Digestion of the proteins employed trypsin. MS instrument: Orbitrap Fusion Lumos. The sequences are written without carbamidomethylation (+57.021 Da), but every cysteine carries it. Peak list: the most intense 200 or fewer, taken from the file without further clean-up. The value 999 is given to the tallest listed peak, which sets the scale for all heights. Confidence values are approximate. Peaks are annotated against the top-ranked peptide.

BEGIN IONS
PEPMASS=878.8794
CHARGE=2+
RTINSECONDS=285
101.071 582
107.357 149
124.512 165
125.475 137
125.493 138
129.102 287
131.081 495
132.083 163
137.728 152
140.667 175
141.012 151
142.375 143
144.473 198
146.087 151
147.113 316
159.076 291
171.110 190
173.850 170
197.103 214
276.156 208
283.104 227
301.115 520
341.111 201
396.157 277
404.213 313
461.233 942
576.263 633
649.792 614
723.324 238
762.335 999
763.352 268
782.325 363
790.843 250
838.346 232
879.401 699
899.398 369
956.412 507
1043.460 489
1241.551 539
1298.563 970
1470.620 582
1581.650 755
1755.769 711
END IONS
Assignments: 101.071 is Q immonium; 129.102 is y1-H2O; 131.081 is a2; 147.113 is y1; 159.076 is b2; 276.156 is y2; 301.115 is int. QGD; 404.213 is y4; 461.233 is y5; 576.263 is y6; 649.792 is y13++; 762.335 is y7; 790.843 is y16-H2O++; 899.398 is y8; 956.412 is y9; 1043.460 is y10; 1241.551 is y12; 1298.563 is y13; 1470.620 is y15; 1581.650 is y16-NH3
Ranked matches:
#1 SAQGDGPTSGHWDGGAEK	99%
Molecular formula: C72H105N23O29
Calculated mass: 1755.7449 Da
Precursor mass error: -0.3 ppm
Share of listed intensity explained: 66%
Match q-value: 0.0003